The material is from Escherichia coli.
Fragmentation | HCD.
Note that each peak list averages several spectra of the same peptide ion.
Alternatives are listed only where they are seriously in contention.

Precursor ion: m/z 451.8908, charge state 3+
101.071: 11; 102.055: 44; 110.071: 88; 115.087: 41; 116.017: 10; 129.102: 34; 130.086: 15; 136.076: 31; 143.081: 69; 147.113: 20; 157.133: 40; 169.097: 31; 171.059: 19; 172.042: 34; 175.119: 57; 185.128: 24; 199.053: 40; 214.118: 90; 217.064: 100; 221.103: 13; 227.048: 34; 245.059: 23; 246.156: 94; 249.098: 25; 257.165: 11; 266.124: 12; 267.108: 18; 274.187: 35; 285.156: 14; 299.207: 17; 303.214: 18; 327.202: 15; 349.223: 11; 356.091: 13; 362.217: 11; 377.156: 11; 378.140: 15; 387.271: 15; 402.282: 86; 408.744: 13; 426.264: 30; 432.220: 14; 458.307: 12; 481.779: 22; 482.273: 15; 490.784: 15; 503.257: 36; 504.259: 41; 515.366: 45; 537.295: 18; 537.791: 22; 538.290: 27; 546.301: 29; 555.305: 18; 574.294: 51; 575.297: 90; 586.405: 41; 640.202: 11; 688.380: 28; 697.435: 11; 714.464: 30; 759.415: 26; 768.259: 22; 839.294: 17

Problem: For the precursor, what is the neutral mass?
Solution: The m/z less the proton mass (1.00728), all multiplied by 3, is 1352.651 Da.

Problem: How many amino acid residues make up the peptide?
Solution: It has 11 residues.

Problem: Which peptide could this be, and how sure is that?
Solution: C[Pyro-carbamidomethyl]TEEHQAIVRK - very high, 99%

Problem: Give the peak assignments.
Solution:
101.071: immonium Q
102.055: immonium E
110.071: immonium H
116.017: a1
129.102: y1-H2O
130.086: y1-NH3
147.113: y1
217.064: a2
227.048: b2-H2O
245.059: b2
303.214: y2
349.223: y6-NH3 2+
356.091: b3-H2O
402.282: y3
426.264: y7 2+
481.779: y8-H2O 2+
482.273: y8-NH3 2+
490.784: y8 2+
515.366: y4
546.301: y9-H2O 2+
555.305: y9 2+
586.405: y5
640.202: b5
697.435: y6-NH3
714.464: y6
768.259: b6
839.294: b7